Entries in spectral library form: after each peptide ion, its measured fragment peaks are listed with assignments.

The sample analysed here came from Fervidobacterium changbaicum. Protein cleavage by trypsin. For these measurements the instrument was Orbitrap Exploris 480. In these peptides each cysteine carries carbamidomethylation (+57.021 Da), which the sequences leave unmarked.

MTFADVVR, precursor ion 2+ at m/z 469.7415
120.081 83 imm F
127.087 11
129.102 25
130.051 4
130.086 6
136.076 25
143.118 10
147.113 10
157.095 4
158.092 4 y1-NH3
159.094 8
160.079 86
161.865 4
171.113 4
173.092 6
174.056 4
175.119 30 y1
187.088 7
191.117 4
205.100 50 a2
215.083 18 b2-H2O
221.128 19 TF-CO internal
226.529 8
226.560 57
233.095 22 b2
240.136 6
249.123 9 TF internal
257.160 8 y2-NH3
274.189 5 y2
288.172 4
322.188 5
334.142 5 FAD internal
362.154 5 b3-H2O
373.114 7
373.255 33 y3
405.151 7
488.281 30 y4
535.299 5
536.303 6
559.320 63 y5
650.322 14
651.328 16
706.388 100 y6
727.415 4
763.408 5
807.436 57 y7
817.419 7
Chance of being right: 99%

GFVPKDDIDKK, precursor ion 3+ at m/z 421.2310
120.081 53 imm F
128.107 3
129.102 100 y1-H2O
130.086 5 y1-NH3
136.076 6
147.112 11 y1
155.118 3
158.093 3
173.128 61
175.119 16
177.102 31 a2
183.149 11
185.165 6
197.129 3
197.165 3
201.123 9
205.097 13 b2
210.160 3
211.144 4
213.159 2
217.097 3
226.155 4
226.558 19
228.171 3
262.670 3
275.208 9 y2
288.203 4
316.151 5
320.181 4 y8³⁺
324.231 2
335.192 5
341.255 2
352.162 5
369.716 2
402.245 13
412.771 3
425.262 7
439.845 3
448.281 2
456.208 3 PKDD internal
479.764 20 y8²⁺
501.314 19
503.306 3
515.365 3
524.335 6
529.300 3 y9²⁺
578.323 3
584.315 7
614.398 58
622.336 2
631.346 7 precursor²⁺
639.356 39
675.340 3
684.313 6
685.325 2
692.368 4
713.351 6
713.484 23
714.340 2
715.363 3 y6-H2O
733.376 8 y6
734.370 2
739.427 2
861.470 5 y7
Chance of being right: 99%

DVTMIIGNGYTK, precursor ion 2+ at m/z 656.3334
120.081 81
129.102 30 y1-H2O
133.042 18
136.076 24 imm Y
147.112 11 y1
157.097 11
169.097 9
175.119 21
183.149 10
183.888 7
187.073 8
187.107 55 a2
199.180 8
201.123 17
203.118 20
205.098 17
210.025 18
210.616 7
211.145 12
215.102 34 b2
226.552 100
229.154 34
233.095 25
240.135 7
248.161 11 y2
251.120 20
276.100 13
298.139 39 b3-H2O
316.150 36 b3
429.179 20 b4-H2O
437.633 8
456.319 9
465.247 13
531.262 9
582.276 9
639.311 51 y6
640.301 8
688.381 8
705.315 13
736.342 27
745.416 15
752.390 54 y7
753.405 20
763.396 8
865.477 29 y8
964.449 35
996.525 14 y9
998.531 8
1034.521 17
1097.571 14 y10
Chance of being right: 99%

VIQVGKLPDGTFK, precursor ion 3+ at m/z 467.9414
120.081 100 imm F
120.091 8
129.102 57 y1-H2O
130.066 11
130.086 14 y1-NH3
133.043 20
136.076 83
143.118 9
147.113 38 y1
155.082 8
156.077 8
158.093 7
159.092 18
167.093 12
171.150 23
175.119 29
178.061 7
182.129 12
183.113 17
185.165 71 a2
186.124 19
187.144 27
195.087 24
199.144 7
200.140 20
207.113 39
213.158 7 b2
215.140 6
226.083 13
226.559 50
228.134 7
235.108 10
242.151 11
262.151 7
283.669 8
294.182 45 y2
308.148 15
319.172 32
323.098 9
341.109 13
358.151 16
360.704 10
409.171 13
426.201 9
452.250 13 y4
462.177 10
464.287 46
479.202 22
503.721 8
509.309 11
577.374 7
586.325 13 y11-H2O²⁺
586.825 18 y11-NH3²⁺
626.261 7
664.332 45 y6
675.358 8
678.381 8
683.292 27
692.398 8
720.401 12
738.378 43
777.417 14 y7
869.374 23
962.541 25 y9
Chance of being right: 99%